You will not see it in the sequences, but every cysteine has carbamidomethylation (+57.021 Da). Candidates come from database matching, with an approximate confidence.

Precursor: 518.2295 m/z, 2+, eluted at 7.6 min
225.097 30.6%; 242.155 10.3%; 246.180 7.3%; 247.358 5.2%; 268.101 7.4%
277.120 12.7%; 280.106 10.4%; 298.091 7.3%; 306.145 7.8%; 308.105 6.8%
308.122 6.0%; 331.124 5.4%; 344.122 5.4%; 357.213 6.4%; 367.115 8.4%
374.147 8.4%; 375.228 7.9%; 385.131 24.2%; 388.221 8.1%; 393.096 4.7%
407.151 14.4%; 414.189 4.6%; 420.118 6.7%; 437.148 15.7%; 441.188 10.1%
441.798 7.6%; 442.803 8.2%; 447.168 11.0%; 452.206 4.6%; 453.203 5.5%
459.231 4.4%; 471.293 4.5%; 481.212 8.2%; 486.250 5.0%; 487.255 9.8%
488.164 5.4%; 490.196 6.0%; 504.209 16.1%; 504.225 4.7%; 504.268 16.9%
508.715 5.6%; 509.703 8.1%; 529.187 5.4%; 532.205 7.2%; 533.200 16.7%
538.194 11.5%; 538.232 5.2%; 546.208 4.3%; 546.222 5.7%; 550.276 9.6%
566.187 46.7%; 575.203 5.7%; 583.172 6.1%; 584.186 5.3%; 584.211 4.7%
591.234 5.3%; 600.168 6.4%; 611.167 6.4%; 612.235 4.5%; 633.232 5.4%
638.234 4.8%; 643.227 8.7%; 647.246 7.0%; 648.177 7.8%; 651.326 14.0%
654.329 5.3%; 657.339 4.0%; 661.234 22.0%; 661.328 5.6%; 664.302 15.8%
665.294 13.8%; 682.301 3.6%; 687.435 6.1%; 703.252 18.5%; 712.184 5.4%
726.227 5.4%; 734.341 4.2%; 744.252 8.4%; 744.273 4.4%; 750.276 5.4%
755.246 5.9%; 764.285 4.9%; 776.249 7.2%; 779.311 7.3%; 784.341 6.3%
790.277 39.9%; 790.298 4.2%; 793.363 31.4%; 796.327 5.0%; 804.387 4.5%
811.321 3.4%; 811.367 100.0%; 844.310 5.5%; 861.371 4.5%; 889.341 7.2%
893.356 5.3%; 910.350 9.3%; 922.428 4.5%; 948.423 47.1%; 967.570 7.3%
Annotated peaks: 225.10: b2; 246.18: y2; 331.12: b5++; 357.21: y3-H2O; 367.12: b3-H2O; 375.23: y3; 385.13: b3; 437.15: internal-CFE; 486.25: y4-H2O; 504.27: y4; 532.21: b4; 566.19: internal-CFEE; 643.23: b5-H2O; 651.33: y5; 661.23: b5; 790.28: b6; 793.36: y6-H2O; 811.37: y6; 889.34: b7; 948.42: y7
Interpretation: SHCFEEVK, almost certain
Mods: only the fixed ones | Formula: C44H66N12O15S | Share of listed intensity explained: 44% | Protein: Alpha-1,3/1,6-mannosyltransferase ALG2 (ALG2, P43636) | Organism: Saccharomyces cerevisiae

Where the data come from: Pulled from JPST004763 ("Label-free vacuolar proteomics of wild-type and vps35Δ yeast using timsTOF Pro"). Species: Saccharomyces cerevisiae. Sample details: strain: BY4741; material: isolated vacuoles; genotype: vps35 deletion; time: stationary phase. Proteolysis: trypsin. Analysis was carried out on timsTOF Pro.